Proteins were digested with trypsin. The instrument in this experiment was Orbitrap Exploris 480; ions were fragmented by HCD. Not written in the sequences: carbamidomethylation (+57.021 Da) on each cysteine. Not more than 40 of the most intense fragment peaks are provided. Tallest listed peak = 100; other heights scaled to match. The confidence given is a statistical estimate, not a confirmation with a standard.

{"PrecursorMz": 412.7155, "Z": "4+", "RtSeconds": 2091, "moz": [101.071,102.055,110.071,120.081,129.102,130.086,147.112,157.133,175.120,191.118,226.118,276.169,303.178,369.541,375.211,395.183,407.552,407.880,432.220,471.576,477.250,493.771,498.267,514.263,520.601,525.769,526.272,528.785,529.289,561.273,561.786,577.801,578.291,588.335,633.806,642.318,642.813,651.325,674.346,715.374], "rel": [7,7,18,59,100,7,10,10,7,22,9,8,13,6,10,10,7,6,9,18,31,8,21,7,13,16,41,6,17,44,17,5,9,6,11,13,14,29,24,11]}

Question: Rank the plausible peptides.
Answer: AFKEQQNKLEEQR 99%

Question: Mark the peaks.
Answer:
101.071 immonium Q
102.055 immonium E
120.081 immonium F
175.120 y1
191.118 a2
276.169 internal FK
303.178 y2
432.220 y3
477.250 y11+++
514.263 y8-NH3++
526.272 y12+++
577.801 y9-H2O++
578.291 y9-NH3++
642.318 y10-H2O++
642.813 y10-NH3++
651.325 y10++
674.346 y5
715.374 y11++

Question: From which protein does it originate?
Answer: Tetratricopeptide repeat protein (EAJ06_02155, A0A4Q5HHU7, Bacteroides intestinalis), residues 416 to 428 (other genes whose proteins hold it: 4).